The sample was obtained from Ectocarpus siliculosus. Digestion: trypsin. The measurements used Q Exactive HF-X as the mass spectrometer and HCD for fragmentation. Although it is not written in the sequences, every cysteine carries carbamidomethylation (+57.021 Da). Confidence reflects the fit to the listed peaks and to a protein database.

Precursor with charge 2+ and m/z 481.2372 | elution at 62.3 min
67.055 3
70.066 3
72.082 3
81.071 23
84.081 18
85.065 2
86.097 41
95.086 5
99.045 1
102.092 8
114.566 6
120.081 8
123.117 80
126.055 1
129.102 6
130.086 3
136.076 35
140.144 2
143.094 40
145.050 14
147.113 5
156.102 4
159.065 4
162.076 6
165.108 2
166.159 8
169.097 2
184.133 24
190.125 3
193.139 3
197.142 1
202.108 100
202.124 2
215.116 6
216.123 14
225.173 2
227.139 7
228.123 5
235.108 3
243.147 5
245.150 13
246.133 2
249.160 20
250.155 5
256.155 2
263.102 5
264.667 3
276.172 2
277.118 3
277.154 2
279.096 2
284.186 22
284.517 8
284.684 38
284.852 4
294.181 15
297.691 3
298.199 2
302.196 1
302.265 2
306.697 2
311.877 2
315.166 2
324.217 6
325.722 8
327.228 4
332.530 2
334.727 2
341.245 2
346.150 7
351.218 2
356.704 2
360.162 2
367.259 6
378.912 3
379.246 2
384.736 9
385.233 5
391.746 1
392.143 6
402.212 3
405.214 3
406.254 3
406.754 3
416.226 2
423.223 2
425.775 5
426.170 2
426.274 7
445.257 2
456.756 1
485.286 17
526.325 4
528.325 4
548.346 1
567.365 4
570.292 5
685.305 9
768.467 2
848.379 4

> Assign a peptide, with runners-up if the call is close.
LYDFEFK, probability 99%

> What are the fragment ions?
147.113: y1
294.181: y2
423.223: y3
570.292: y4
848.379: y6
277.154: b2
129.102: y1-H2O
130.086: y1-NH3
276.172: y2-H2O
405.214: y3-H2O
249.160: a2
84.081: imm(K-NH3)
86.097: imm(L/I)
120.081: imm(F)
136.076: imm(Y)

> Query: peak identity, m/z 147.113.
The signal at m/z 147.113 is annotated y1: the last residue (K), charge 1+.

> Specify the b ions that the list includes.
b2.

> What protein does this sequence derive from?
Photosystem II oxygen evolution complex protein PsbP (Esi_0254_0023, D8LJF7), residues 179 to 185.